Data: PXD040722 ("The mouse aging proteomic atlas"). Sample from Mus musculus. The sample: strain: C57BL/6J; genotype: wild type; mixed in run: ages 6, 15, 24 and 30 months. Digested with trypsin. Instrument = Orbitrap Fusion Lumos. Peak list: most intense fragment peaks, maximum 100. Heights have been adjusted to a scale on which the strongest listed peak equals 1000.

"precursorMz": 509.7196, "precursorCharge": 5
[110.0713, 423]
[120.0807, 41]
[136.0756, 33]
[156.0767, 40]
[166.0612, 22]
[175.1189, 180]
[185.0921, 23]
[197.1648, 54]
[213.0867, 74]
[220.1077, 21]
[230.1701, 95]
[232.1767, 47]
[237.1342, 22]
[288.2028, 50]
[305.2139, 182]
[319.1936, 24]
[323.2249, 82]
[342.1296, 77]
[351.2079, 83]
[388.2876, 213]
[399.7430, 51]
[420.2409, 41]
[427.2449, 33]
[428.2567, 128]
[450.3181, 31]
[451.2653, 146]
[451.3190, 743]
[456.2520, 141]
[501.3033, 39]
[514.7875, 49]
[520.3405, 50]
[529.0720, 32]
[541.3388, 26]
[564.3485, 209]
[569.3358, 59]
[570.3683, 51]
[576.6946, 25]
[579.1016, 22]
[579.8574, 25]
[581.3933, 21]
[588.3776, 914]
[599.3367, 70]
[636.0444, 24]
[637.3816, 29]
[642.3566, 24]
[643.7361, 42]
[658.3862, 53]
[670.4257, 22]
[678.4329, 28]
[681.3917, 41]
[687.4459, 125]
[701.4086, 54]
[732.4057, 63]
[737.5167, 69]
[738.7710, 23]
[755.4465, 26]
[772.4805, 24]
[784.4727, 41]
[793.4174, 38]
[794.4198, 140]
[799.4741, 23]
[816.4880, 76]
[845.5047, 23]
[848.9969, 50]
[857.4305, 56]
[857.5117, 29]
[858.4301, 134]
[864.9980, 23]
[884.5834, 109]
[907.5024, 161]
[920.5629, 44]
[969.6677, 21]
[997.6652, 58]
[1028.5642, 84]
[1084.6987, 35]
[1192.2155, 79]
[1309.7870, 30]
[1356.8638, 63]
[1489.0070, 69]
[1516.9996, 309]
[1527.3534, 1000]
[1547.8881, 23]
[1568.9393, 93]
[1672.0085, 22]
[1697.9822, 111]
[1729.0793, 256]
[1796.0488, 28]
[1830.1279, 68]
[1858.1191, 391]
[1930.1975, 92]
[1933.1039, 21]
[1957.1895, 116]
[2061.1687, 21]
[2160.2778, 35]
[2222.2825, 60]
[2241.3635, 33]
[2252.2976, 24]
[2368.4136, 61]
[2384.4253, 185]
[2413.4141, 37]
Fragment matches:
y(1)	451.3190
y(2)	588.3776
y(3)	687.4459
y(4)	816.4880
y(6)	1028.5642
y(6)^2	514.7875
y(8)	1547.8881
b(1)	737.5167
b(2)	884.5834
b(3)	997.6652
b(4)	1084.6987
b(5)	1516.9996
b(7)	1729.0793
b(8)	1858.1191
b(9)	1957.1895
y(2)-H2O	570.3683
y(3)-NH3	670.4257
y(4)-H2O^2	399.7430
b(8)-H2O^2	920.5629
a(3)	969.6677
a(5)	1489.0070
a(8)	1830.1279
PN(deam)-CO internal	185.0921
PN(deam) internal	213.0867
VH internal	237.1342
PN(deam)E internal	342.1296
SK(tmtpro) internal	520.3405
Imm-H	110.0713
Imm-F	120.0807
intact tag	305.2139
Best match: (tmtpro)-K(tmtpro)FISK(tmtpro)PN(deam)EVHK(tmtpro) (prob. 0.98)
Modified residues: a TMTpro tag on the N-terminus, a TMTpro tag on K1, a TMTpro tag on K5, deamidation on N7 and a TMTpro tag on K11
Elemental formula: C93[13C]28H198N20[15N]8O29
Calculated mass: 2543.5582 Da
Bonds covered: 9 of 10
Protein: Immunoglobulin heavy constant mu (Ighm, P01872)
Neutral mass: 2543.562 Da
Order taken from the database: P6-N7